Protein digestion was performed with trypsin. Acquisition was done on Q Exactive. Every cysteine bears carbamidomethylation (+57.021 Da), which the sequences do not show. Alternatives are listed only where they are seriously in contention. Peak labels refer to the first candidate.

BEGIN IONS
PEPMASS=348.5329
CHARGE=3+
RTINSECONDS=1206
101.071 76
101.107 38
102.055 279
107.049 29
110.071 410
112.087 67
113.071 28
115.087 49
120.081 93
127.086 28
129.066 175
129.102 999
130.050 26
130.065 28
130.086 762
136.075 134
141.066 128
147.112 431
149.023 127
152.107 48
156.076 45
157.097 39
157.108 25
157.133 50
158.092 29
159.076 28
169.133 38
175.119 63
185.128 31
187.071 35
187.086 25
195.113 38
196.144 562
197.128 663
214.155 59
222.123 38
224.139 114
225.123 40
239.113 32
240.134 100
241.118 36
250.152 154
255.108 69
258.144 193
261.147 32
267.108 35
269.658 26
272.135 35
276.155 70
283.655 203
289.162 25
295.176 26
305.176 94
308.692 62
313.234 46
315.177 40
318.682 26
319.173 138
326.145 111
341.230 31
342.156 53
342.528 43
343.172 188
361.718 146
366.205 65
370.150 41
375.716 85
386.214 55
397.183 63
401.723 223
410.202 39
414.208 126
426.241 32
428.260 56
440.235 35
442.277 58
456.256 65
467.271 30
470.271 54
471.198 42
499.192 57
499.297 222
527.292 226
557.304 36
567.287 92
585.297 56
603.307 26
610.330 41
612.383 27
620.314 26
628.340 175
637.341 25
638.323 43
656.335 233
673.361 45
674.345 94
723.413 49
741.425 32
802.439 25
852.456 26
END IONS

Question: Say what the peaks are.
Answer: 129.10 = y1-H2O, 130.09 = y1-NH3, 147.11 = y1, 102.06 = imm E, 401.72 = y7²⁺, 283.66 = b5-H2O²⁺, 258.14 = y2-H2O, 343.17 = internal-ADR, 319.17 = b6-H2O²⁺, 414.21 = internal-ADRA, 224.14 = b2-H2O, 567.29 = b5-NH3, 375.72 = b7-H2O²⁺, 101.07 = a1, 276.16 = y2, 112.09 = imm R-NH3, 456.26 = internal-LADR, 366.21 = y6²⁺, 308.69 = y5²⁺, 214.16 = a2, 470.27 = internal-RALE, 638.32 = b6-NH3, 342.53 = prec-H2O³⁺, 225.12 = b2-NH3, 410.20 = b4-H2O, 101.11 = imm K, 440.24 = b8-H2O²⁺, 341.23 = internal-RAL, 295.18 = b3-H2O, 637.34 = b6-H2O, 802.44 = y7

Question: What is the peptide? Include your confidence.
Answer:
#1 QLADRALEK (prob. 99%)

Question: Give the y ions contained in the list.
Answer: y1, y2, y5, y6 and y7.

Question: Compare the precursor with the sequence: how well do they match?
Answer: The calculated m/z equals 348.5330; accordingly, the error equals -0.2 ppm.